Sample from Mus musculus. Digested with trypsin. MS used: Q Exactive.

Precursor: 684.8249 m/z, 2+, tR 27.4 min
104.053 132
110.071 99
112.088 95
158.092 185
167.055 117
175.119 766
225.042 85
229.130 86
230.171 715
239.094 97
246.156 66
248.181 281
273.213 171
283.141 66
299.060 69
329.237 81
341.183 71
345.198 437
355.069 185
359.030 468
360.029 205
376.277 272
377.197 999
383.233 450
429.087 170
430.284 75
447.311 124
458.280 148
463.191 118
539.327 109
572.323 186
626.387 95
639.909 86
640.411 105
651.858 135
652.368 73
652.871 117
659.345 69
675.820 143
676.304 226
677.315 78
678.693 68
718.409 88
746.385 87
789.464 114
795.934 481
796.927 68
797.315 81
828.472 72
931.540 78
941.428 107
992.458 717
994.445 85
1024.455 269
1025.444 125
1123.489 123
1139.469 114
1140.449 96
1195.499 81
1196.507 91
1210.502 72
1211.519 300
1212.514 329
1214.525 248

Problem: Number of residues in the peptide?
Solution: Residues: 10.

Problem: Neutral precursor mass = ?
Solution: Neutral mass: 1367.635 Da; formula: (m/z − 1.00728) × 2.

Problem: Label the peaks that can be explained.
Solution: y1 +R = 175.119, y2 +A = 246.156, y3 +M = 377.197, y7 = 797.315, y9 +LN = 1024.455, b1 +(+229.16)-D = 345.198, b2 +L = 458.280, b3 +N = 572.323, b4 +S = 659.345, b5 +S = 746.385, b7 +MD = 992.458, b8 +M = 1123.489, y1-NH3 = 158.092, y2-NH3 = 229.130, a2 = 430.284, precursor-H2O²⁺ = 675.820, precursor-NH3²⁺ = 676.304, imm. M = 104.053, imm. R-NH3 = 112.088, cleaved tag = 230.171

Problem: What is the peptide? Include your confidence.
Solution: (+229.16)-DLNSSMDMAR
Reliability: 0.99
Alternative assignments: none

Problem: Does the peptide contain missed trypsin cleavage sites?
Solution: Count: 0.

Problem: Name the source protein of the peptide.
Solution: Synaptic Ras GTPase activating protein 1 homolog (rat) (Syngap1, A0A0J9YUM2), residues 762 to 771.

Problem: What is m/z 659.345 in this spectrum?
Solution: The peak at m/z 659.345 is assigned to b4, which represents the first 4 residues (DLNS), charge 1+.